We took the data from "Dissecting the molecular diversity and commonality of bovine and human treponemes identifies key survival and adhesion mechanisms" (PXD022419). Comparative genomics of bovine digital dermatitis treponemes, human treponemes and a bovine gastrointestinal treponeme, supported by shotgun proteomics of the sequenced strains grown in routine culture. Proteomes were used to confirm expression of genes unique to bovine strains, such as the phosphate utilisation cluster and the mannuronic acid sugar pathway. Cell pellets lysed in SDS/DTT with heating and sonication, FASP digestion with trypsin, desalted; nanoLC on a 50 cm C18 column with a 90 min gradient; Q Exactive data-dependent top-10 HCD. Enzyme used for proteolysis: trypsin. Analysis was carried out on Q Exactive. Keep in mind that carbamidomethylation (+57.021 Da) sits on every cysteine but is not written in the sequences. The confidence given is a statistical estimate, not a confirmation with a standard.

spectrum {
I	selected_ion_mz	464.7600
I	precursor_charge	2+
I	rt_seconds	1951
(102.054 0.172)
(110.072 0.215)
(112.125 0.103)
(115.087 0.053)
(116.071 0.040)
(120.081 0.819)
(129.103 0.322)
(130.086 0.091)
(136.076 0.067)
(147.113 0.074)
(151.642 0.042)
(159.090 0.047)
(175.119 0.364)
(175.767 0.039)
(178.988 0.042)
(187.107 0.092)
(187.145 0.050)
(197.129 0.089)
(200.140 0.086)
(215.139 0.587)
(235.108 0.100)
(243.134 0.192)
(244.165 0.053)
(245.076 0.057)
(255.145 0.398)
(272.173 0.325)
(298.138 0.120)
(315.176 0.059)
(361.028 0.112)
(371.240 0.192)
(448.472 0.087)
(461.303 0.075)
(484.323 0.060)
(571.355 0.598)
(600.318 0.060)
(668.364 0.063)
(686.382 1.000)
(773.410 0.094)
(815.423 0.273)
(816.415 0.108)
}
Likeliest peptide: LEDSIVPR
ID confidence: 0.99
Modified residues: none | Backbone bonds with an ion: 7 of 7 | From protein: Uncharacterized protein (TPE_0320, S6A2M9) | Residues: 1034-1041 | Observed mass: 927.505 Da
Ion assignments: 102.05 [imm. E], 175.12 [y1], 197.13 [VP internal], 215.14 [a2], 243.13 [b2], 245.08 [ED internal], 255.15 [y2-NH3], 272.17 [y2], 371.24 [y3], 484.32 [y4], 571.36 [y5], 668.36 [y6-H2O], 686.38 [y6], 815.42 [y7]